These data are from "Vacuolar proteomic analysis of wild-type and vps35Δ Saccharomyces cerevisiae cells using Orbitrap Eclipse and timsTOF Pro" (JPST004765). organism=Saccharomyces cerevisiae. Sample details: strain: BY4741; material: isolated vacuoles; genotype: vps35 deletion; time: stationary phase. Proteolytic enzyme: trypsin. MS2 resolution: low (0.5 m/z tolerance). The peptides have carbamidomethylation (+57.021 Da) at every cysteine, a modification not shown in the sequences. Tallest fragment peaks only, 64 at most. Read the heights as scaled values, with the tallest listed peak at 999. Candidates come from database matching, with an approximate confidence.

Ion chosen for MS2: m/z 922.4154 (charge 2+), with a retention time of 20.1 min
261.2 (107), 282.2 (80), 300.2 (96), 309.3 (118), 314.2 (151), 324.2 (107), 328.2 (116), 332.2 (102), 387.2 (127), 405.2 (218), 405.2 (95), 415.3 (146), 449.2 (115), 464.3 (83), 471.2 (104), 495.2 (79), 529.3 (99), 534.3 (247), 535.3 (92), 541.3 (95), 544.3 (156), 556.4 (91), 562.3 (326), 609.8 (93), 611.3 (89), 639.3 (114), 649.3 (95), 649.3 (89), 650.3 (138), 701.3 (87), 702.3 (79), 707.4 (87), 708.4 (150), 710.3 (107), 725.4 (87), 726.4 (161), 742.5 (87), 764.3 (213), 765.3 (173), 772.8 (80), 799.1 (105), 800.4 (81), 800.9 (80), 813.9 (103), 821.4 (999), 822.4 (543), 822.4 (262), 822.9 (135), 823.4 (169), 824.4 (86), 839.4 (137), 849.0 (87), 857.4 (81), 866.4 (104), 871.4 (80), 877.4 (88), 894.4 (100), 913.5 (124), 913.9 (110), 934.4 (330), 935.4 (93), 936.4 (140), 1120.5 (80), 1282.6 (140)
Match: SIVDFYNAIGDDEEEK (confident, 99%)
PTMs: none
Molecular formula: C80H118N18O32
Calculated mass: 1842.8160 Da
Mass error: +0.2 ppm
Bonds covered: 10 of 15
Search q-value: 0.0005
Taxon: Saccharomyces cerevisiae
Specificity: one end was not made by the enzyme
Ions assigned: {"282.2": "b3-H2O", "300.2": "b3", "387.2": "a4 or y3-H2O", "405.2": "y3", "415.3": "b4", "534.3": "y4 or a5", "544.3": "b5-H2O", "562.3": "b5", "649.3": "y5", "707.4": "b6-H2O", "725.4": "b6", "764.3": "y6", "772.8": "y13 2+", "821.4": "y7", "822.4": "y7 isotope", "839.4": "b7", "913.5": "precursor-H2O 2+", "934.4": "y8", "935.4": "y8 isotope", "1282.6": "y11"}